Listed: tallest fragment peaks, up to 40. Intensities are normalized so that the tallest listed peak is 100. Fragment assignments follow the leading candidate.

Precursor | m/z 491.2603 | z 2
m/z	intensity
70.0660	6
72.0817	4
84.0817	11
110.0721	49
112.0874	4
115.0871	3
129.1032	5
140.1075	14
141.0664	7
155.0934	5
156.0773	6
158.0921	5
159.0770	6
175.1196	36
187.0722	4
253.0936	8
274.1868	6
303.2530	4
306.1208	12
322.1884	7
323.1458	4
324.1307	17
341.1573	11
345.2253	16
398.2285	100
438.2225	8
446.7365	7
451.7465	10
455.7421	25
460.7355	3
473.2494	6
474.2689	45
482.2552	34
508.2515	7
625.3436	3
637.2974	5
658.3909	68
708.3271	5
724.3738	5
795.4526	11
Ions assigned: imm V = 72.0817, imm H = 110.0721, imm R-NH3 = 112.0874, y1-NH3 = 158.0921, a2 = 159.0770, y1 = 175.1196, b2 = 187.0722, int DH = 253.0936, y2 = 274.1868, b3-H2O = 306.1208, int HK[+56.0262] = 322.1884, b3 = 324.1307, y3 = 345.2253, y6 2+ = 398.2285, y7-H2O 2+ = 446.7365, y7 2+ = 455.7421, y4 = 474.2689, parent-H2O 2+ = 482.2552, b4 = 508.2515, b5 = 637.2974, y5 = 658.3909, b6 = 708.3271, y6 = 795.4526
Candidate: ADHK[+56.0262]EAVR
Estimated confidence: 0.90
Mods: propionylation on K4
Chemical formula: C41H68N14O14
Monoisotopic mass: 980.5039 Da
Intensity explained: 82%
Organism: Homo sapiens
Observed mass: 980.506 Da
Order not shown by the fragments: none

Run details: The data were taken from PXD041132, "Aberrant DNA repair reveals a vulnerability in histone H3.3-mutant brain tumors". The origin of the sample is Homo sapiens. The sample: strain: U2OS; material: cells (histone gel bands from total extract). Peptides were generated by digestion with trypsin. The fragmentation method was HCD, and the measurements were made on Q Exactive HF.